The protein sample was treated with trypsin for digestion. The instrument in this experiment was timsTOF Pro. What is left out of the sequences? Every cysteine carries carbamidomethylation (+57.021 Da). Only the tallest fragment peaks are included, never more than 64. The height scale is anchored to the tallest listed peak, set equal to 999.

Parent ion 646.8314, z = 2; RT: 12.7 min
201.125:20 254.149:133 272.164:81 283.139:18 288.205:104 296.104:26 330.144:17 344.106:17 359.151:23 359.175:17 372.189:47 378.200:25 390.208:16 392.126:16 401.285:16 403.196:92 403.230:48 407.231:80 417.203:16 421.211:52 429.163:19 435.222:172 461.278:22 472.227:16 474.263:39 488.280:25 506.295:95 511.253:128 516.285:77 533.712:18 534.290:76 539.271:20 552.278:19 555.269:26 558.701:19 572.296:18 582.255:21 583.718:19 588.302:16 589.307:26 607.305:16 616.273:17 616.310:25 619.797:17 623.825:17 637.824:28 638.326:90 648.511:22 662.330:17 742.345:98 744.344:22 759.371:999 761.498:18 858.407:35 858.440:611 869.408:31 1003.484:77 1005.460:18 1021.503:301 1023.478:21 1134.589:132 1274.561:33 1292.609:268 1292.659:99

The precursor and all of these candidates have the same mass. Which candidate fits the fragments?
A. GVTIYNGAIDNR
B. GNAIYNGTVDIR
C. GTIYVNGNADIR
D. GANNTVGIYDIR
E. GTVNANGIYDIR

Option: C; peptide: GTIYVNGNADIR. Counting the matched b and y ions gives 3 for A, 3 for B, 13 for C, 3 for D and 5 for E.

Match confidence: 0.99
What each peak is:
y7+	759.371
y8+	858.440
y9+	1021.503
b4+	435.222
b3-H2O+	254.149
y10+	1134.589
y9++	511.253
y2+	288.205
precursor+	1292.659
y7-NH3+	742.345
a5+	506.295
precursor-NH3++	638.326
b3+	272.164
b5-H2O+	516.285
y9-H2O+	1003.484
b5+	534.290
y8-NH3++	421.211
y3+	403.230
y4+	474.263
precursor-H2O++	637.824
TIY internal	378.200
b10+	1005.460
y5+	588.302